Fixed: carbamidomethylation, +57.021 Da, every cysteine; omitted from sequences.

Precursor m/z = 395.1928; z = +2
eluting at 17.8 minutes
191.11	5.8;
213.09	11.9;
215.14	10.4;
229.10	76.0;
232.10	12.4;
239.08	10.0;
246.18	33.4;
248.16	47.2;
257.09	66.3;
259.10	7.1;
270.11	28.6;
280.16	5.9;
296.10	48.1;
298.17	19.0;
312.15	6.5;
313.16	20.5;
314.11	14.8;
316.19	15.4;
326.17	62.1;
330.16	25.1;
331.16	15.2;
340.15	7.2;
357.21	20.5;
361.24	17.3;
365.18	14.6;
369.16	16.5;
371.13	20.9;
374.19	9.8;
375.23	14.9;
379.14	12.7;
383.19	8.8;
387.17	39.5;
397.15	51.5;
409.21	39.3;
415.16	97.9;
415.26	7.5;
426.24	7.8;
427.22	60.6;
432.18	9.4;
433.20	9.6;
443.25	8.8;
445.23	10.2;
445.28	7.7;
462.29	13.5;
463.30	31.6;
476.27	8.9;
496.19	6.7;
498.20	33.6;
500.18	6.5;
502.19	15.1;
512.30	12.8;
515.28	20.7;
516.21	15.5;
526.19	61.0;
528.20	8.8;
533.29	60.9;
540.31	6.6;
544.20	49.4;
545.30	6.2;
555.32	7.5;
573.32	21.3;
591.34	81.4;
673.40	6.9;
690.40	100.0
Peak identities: b5-H2O at 526.19, b5 at 544.20, y2 at 246.18, y6-NH3++ at 313.16, a5 at 516.21
Best match: M[Oxidation]GAHMVK (40%) or MGAHM[Oxidation]VK (15%)
Same sequence; the site is what is uncertain.
Likely co-fragmented peptide: PVETLTK (2+), giving b3 at 326.17, y3 at 361.24, b4 at 427.22, y4 at 462.29, b5 at 540.31, y5 at 591.34, y6 at 690.40

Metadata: Sample: Caulobacter vibrioides NA1000. The sample: strain: NA1000; material: whole cells. Digested with trypsin. MS used: timsTOF Pro.